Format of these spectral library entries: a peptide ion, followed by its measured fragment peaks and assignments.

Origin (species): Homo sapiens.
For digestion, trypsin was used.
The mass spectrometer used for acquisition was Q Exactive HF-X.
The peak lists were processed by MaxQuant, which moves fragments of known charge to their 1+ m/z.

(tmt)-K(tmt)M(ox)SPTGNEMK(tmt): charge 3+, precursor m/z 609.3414
110.071,3.6
136.076,1.6
173.149,1.1
175.119,5.1
176.160,1.3
213.767,2.7
230.170,15.9 (intact tag)
248.180,4.0
272.172,2.0
273.212,2.1
301.243,2.7
376.276,8.4 (y1)
409.756,1.3
474.277,3.4
507.316,8.2 (y2)
559.432,13.5 (a1)
587.428,3.9 (b1)
588.380,1.9
603.414,1.7
636.359,2.9 (y3)
642.469,2.4
687.491,2.3
703.486,3.0
729.501,6.6
734.465,1.3 (b2)
750.403,1.5 (y4)
757.497,9.7 (b3-64)
793.502,1.7 (a3)
794.938,2.1
807.424,7.0 (y5)
821.496,2.1 (b3)
927.602,3.2
955.597,4.0 (b5-64)
1005.524,11.3 (y7)
1049.631,1.6
1061.534,3.0
1063.548,2.1
1092.552,1.4 (y8)
1117.655,1.4
1126.664,5.3 (b7-64)
1175.592,1.7 (y9-64)
1200.730,3.3
1218.668,30.2
1218.755,7.2
1227.711,3.8
1255.706,8.6 (b8-64)
1319.705,1.4 (b8)
1386.746,1.8 (b9-64)
1446.768,1.2
1447.761,2.8
1453.776,2.9
1532.850,2.5
1586.876,2.1
1589.875,4.1
1604.889,31.2
1607.897,21.4
1653.865,1.5
1668.887,6.8
1672.896,4.1
1718.990,3.0
1744.000,4.3
1745.993,9.5
1763.018,100.0
1811.992,3.0
Est. probability: 99%

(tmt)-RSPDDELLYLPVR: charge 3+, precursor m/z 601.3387
110.071,91.3
120.081,7.6
136.076,31.0 (imm. Y)
143.118,14.5
169.133,7.9
171.113,15.8
175.119,51.2 (y1)
197.128,11.0
213.087,21.6
213.136,14.4
230.170,70.5 (intact tag)
242.150,24.3
248.180,10.0
290.146,24.6
312.155,11.3
354.213,14.5 (y3-17)
357.222,10.5
360.235,8.8
371.216,8.4
371.240,13.0 (y3)
374.233,15.8
376.275,28.6
466.311,12.8 (y4-18)
484.323,8.6 (y4)
502.282,17.1
505.319,20.9
545.349,10.1
573.357,11.2
593.872,19.4
618.402,17.9
628.340,100.0
647.387,21.8 (y5)
658.434,14.1
685.382,25.0 (b4)
731.486,8.1
760.471,11.3 (y6)
795.493,7.8
798.446,52.8
800.409,48.2 (b5)
832.547,35.6
845.528,10.7
860.542,27.6
883.535,13.5
911.533,9.4
929.452,27.3 (b6)
959.611,18.7
981.556,69.4
1002.597,7.4 (y8)
1013.537,11.4
1042.535,19.2 (b7)
1073.653,67.8
1101.592,7.4
1112.608,39.1
1155.620,20.5 (b8)
1157.739,9.3
1167.566,9.2
1319.685,8.2
1324.688,79.6
1513.907,9.6
1645.914,10.8
1648.018,29.8
1786.104,10.2
1802.042,31.8
1804.134,55.4
Est. probability: 99%

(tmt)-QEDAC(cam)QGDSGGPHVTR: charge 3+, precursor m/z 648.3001
101.071,12.1 (imm. Q)
110.071,9.6 (imm. H)
112.050,9.3
112.087,4.0 (imm. R-17)
116.016,4.9
133.043,43.2 (imm. C(cam))
136.062,15.4
141.065,2.6
158.092,5.2 (y1-17)
166.061,4.2
175.119,29.1 (y1)
178.064,9.3
181.061,2.3
198.087,3.4
207.124,3.1 (int PH-28)
213.538,4.6
213.547,44.2
230.170,5.1 (intact tag)
232.140,2.7
235.119,6.6 (int PH)
245.076,3.5 (int ED)
256.651,7.2 (y4^2)
276.166,20.0 (y2)
289.096,5.5 (int C(cam)Q)
289.162,2.7
301.653,7.8
314.168,2.1
358.229,8.7 (b1)
362.198,7.5 (y7^2)
375.235,19.1 (y3)
391.210,2.6 (int GPHV)
405.714,8.7 (y8^2)
444.117,4.4
463.231,3.2 (y9^2)
487.270,10.7 (b2)
512.293,9.9 (y4)
561.746,2.2
602.298,100.0 (b3)
609.346,28.1 (y5)
642.959,3.8
645.340,2.6 (a4)
666.366,21.6 (y6)
673.335,81.4 (b4)
690.359,3.0
708.312,2.3
717.302,2.2
723.388,23.5 (y7)
742.357,8.3
767.561,2.6
770.834,2.2
775.166,2.3
791.115,2.2
805.369,14.3 (a5)
810.422,36.0 (y8)
833.366,20.5 (b5)
925.448,12.8 (y9)
964.454,2.2 (y10-18)
982.470,33.3 (y10)
1093.501,5.1 (y11-17)
1110.526,4.0 (y11)
1134.471,3.1
1607.186,2.3
1923.468,2.4
1948.027,2.6
Est. probability: 99%

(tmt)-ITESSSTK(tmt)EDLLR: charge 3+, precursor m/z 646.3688
110.071,11.7
112.050,1.4
112.087,1.7 (imm. R-17)
115.087,1.2
116.071,1.3
120.081,2.9
136.076,2.2
157.133,1.4
158.092,2.8 (y1-17)
159.133,1.2
173.150,2.2
175.119,21.2 (y1)
175.156,1.2
176.159,1.5
186.153,2.1
188.159,1.4
230.170,34.2 (intact tag)
248.180,1.4
271.177,1.7 (y2-17)
288.203,1.7 (y2)
315.259,7.3 (a1)
343.254,8.7 (b1)
345.197,1.5
376.275,5.5
400.276,1.2
401.287,18.9 (y3)
444.302,1.8 (b2)
473.328,13.6
509.340,1.3
516.313,2.9 (y4)
573.346,4.3 (b3)
748.406,1.5
881.980,2.2
883.486,2.5
945.576,2.0
1058.660,1.8
1129.698,6.4
1134.623,6.2
1138.627,1.7
1187.625,4.0
1194.570,1.8
1276.767,4.5
1291.813,3.6
1347.804,4.1
1364.756,5.8 (y10)
1381.693,4.4
1400.706,1.5
1421.789,2.5 (b9)
1440.729,1.8
1448.849,2.1
1493.800,2.3 (y11)
1518.810,1.9 (b10-18)
1536.816,36.1 (b10)
1593.761,1.5
1595.855,10.0
1625.851,4.2
1650.904,6.4
1707.937,4.6
1763.973,5.4
1781.981,52.6
1894.080,2.8
1919.087,5.5
1938.102,100.0
2428.314,2.9
Est. probability: 99%